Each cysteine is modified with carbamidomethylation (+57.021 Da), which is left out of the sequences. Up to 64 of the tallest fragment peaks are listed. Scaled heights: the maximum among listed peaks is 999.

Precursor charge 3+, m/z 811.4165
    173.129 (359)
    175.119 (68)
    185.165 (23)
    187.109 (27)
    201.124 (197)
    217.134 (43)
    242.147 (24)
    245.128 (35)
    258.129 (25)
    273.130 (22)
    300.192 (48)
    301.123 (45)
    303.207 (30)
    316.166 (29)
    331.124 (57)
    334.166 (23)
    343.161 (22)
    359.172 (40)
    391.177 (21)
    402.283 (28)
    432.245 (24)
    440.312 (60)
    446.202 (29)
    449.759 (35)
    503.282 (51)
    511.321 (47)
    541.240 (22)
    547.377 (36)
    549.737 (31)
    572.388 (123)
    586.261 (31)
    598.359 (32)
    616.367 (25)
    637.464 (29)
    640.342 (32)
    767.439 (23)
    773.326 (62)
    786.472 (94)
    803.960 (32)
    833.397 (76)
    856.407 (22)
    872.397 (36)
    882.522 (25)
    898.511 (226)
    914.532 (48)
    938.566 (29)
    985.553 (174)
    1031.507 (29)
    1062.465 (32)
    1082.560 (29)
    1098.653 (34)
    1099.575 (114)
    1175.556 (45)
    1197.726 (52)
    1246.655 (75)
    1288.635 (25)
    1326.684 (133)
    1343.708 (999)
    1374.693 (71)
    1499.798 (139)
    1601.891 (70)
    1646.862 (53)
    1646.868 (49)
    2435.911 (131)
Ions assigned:
| m/z | ion |
|---|---|
| 175.12 | y1 +R |
| 402.28 | y3 +VK |
| 572.39 | y5 +AV |
| 898.51 | y8 +PND |
| 449.76 | y8++ |
| 985.55 | y9 +S |
| 1246.66 | y11 +FN |
| 1343.71 | y12 +P |
| 1499.80 | y14 +GV |
| 1646.86 | y15 +F |
| 1031.51 | y18++ +DNW |
| 201.12 | b2 +TV |
| 300.19 | b3 +V |
| 1082.56 | y10-NH3 |
| 1326.68 | y12-NH3 |
| 173.13 | a2 |
| 217.13 | internal PF-CO |
| 245.13 | internal PF |
| 359.17 | internal PFN |
| 391.18 | internal WFG |
| 446.20 | internal PFNS |
ID: TVVADNWFGVPFNSPNDAVVKR (secure)
Calculated mass: 2431.2284 Da | Precursor mass error: -0.3 ppm | Matched intensity: 61% | Bond coverage: 12 of 21 | Order not shown by the fragments: T1-V2, D5-W7, G9-V10, F12-N13, P15-D17, A18-V19, V20-K21
Likely co-fragmented peptide: TNDLAGDGTTTSVVLAQGLIAEGVK (3+), giving b3 331.12, y4 432.25, y5 503.28, y6 616.37, y8 786.47, y9 914.53, y11 1098.65, y12 1197.73

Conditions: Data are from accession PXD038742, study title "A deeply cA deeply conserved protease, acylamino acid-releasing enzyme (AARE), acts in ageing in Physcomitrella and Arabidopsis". The study examines the role of acylamino acid-releasing enzymes (AARE), proteases acting on oxidized proteins, in plant ageing in the moss Physcomitrella and in Arabidopsis. Proteomics here covers immunoprecipitations of Citrine-tagged PpAARE isoforms from Physcomitrella protonema to identify the tagged protein and its interaction partners, including other AARE isoforms. Sample conditions: organism: Physcomitrella patens. The protein sample was treated with trypsin for digestion. The peptides were measured on Q Exactive.